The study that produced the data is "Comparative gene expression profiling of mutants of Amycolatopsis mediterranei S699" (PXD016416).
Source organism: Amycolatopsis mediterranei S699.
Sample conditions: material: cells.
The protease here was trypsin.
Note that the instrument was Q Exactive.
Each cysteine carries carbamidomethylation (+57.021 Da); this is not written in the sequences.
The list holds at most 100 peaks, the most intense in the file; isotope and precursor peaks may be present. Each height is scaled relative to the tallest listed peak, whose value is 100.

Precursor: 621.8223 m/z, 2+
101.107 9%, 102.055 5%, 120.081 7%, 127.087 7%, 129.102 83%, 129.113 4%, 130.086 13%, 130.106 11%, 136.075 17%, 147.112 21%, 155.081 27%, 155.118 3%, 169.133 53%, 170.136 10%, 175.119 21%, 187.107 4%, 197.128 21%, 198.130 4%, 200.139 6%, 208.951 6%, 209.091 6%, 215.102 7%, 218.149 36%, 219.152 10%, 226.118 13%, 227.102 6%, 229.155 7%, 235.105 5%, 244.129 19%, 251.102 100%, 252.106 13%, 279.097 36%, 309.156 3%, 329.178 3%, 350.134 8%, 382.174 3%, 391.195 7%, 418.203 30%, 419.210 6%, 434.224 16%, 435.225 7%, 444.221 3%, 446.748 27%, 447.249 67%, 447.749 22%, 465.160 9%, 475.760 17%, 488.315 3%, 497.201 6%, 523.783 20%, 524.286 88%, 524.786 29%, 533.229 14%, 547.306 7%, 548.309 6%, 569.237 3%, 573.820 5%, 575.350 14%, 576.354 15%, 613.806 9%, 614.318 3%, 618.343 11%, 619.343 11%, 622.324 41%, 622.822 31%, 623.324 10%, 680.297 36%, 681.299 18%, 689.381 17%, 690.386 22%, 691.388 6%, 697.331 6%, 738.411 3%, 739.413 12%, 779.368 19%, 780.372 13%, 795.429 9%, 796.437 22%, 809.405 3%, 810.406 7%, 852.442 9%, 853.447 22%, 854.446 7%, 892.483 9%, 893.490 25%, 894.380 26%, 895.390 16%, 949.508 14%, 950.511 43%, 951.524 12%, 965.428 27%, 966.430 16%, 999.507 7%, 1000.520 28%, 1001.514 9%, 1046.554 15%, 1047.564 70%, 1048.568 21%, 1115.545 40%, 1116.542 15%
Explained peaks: 147.112 y1; 218.149 y2; 434.224 y4; 547.306 y5; 618.343 y6; 689.381 y7; 852.442 y8; 999.507 y9; 244.129 b2; 391.195 b3; 809.405 b7; 129.102 y1-18; 130.086 y1-17; 200.139 y2-18; 329.178 y3-18; 226.118 b2-18; 227.102 b2-17; 101.107 a1; 102.055 immonium E; 120.081 immonium F; 136.075 immonium Y; 130.106 y1-18 isotope; 219.152 y2 isotope; 435.225 y4 isotope
Interpretation: KDFYAALSEAK - confident
Calculated monoisotopic mass: 1241.6292 Da
Matched intensity: 19%
Bond coverage: 8 of 10
Protein match: Uncharacterized protein (RAM_00170, A0A9R0U4E8)
Location: 93-103
Observed mass: 1241.630 Da
Order not fixed by the main ion series: K1-D2, S8-E9
Looks chimeric with: PVPGPGYSITVR/2 at m/z 621.85, with 175.119 y1; 197.128 b2; 488.315 y4; 575.350 y5; 738.411 y6; 795.429 y7; 892.483 y8; 949.508 y9; 1046.554 y10